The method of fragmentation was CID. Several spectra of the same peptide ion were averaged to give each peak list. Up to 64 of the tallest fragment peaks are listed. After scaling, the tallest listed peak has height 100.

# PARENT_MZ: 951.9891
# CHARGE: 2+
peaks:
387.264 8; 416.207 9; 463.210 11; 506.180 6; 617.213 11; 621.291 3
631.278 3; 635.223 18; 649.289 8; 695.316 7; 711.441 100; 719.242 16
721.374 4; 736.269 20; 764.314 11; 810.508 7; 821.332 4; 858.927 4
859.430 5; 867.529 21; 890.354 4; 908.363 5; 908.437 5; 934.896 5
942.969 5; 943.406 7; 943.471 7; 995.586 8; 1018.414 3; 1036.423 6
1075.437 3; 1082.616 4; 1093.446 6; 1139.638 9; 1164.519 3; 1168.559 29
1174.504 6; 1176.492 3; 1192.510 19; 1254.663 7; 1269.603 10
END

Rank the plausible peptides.
VSFEWDGSQGVPGAVLVR [99%]

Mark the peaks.
387.26 [y3] | 463.21 [b4] | 621.29 [a5] | 631.28 [b5-H2O] | 649.29 [b5] | 711.44 [y7] | 764.31 [b6] | 810.51 [y8] | 821.33 [b7] | 858.93 [y16++] | 859.43 [y16++ iso1] | 867.53 [y9] | 890.35 [b8-H2O] | 908.36 [b8] | 942.97 [precursor-H2O++] | 943.47 [precursor-NH3++] | 995.59 [y10] | 1018.41 [b9-H2O] | 1036.42 [b9] | 1075.44 [b10-H2O] | 1082.62 [y11] | 1093.45 [b10] | 1139.64 [y12] | 1164.52 [a11] | 1174.50 [b11-H2O] | 1192.51 [b11] | 1254.66 [y13]

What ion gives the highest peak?
The peak at m/z 711.441 comes from y7, that is, the last 7 residues (PGAVLVR), charge 1+.

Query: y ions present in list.
y3, y7, y8, y9, y10, y11, y12, y13 and y16.